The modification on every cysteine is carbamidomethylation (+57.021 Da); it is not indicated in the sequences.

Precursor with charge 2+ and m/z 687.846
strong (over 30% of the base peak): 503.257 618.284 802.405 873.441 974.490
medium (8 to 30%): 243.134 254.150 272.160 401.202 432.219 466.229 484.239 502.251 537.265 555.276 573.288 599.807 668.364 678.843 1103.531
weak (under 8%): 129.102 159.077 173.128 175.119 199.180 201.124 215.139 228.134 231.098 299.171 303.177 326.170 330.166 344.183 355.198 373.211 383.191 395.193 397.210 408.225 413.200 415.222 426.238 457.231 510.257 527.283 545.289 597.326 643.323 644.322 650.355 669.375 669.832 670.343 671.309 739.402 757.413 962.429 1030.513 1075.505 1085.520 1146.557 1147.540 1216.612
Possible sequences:
- ASLETAIADAEQR	very high, 99%
PTMs: none | Chemical formula: C56H95N17O23 | Monoisotopic mass: 1373.6787 Da | Share of listed intensity explained: 85% | Precursor neutral mass: 1373.677 Da | Stretches of unproven order: A1-S2, I7-A8
Peak assignments: 175.119 = y1+ | 303.177 = y2+ | 432.219 = y3+ | 503.257 = y4+ | 618.284 = y5+ | 802.405 = y7+ | 873.441 = y8+ | 974.490 = y9+ | 1103.531 = y10+ | 1216.612 = y11+ | 159.077 = b2+ | 272.160 = b3+ | 401.202 = b4+ | 502.251 = b5+ | 573.288 = b6+ | 757.413 = b8+ | 671.309 = y6-H2O+ | 1085.520 = y10-H2O+ | 599.807 = y11-H2O++ | 643.323 = y12-H2O++ | 254.150 = b3-H2O+ | 383.191 = b4-H2O+ | 484.239 = b5-H2O+ | 555.276 = b6-H2O+ | 668.364 = b7-H2O+ | 739.402 = b8-H2O+ | 373.211 = a4+ | 545.289 = a6+ | 678.843 = p-H2O++ | 173.128 = int SL-CO | 201.124 = int SL | 215.139 = int LE-CO | 231.098 = int ET | 243.134 = int LE | 326.170 = int LET-H2O | 330.166 = int SLE | 344.183 = int LET

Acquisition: Experimental condition: run type: standard. Fragmentation method: HCD. The sample consists of synthetic peptides.